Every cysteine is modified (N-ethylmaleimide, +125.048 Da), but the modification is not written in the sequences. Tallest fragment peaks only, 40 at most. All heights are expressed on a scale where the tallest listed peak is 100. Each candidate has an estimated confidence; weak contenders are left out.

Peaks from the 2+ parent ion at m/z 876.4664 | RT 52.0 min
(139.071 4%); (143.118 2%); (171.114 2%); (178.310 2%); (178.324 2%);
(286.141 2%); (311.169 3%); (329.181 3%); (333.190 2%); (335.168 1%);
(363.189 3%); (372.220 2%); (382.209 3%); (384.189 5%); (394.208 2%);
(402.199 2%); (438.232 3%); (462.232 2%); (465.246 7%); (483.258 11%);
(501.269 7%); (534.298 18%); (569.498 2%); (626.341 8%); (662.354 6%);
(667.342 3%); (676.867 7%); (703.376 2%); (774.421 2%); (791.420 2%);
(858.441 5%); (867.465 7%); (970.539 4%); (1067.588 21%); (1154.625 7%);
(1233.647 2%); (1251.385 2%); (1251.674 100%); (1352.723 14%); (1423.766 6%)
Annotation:
- y13, 1251.674
- y11, 1067.588
- y11++, 534.298
- y14, 1352.723
- b6-H2O, 483.258
- y13++, 626.341
- b6, 501.269
- y12, 1154.625
- y14++, 676.867
- prec-H2O++, 867.465
- y15, 1423.766
- y10, 970.539
- b5-H2O, 382.209
- b4, 329.181
- b4-H2O, 311.169
- b8-H2O, 667.342
- y7, 703.376
- y3, 333.190
- y17++, 791.420
- y8, 774.421
- internal TPS, 286.141
- y4, 462.232
- b2, 171.114
- a2, 143.118
Putative IDs:
#1 AVGTATPSPPVAAAVEASR 0.99
PTMs: none
Molecular formula: C75H126N22O26
Monoisotopic mass: 1750.9214 Da
Share of listed intensity explained: 83%
Cleavages seen: 11 of 18
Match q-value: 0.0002
Measured neutral mass: 1750.918 Da
Order taken from the database: A1-V2, G3-T4, P10-V11, A13-V15, A17-R19

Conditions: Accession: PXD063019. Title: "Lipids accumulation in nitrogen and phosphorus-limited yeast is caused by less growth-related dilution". The study covers Yarrowia lipolytica and Rhodotorula toruloides. Recorded for this sample: strain: IFO0880; material: cells; method: label-free data-dependent acquisition, Orbitrap Fusion Lumos. Protease for the digest: trypsin. Which fragmentation method? HCD.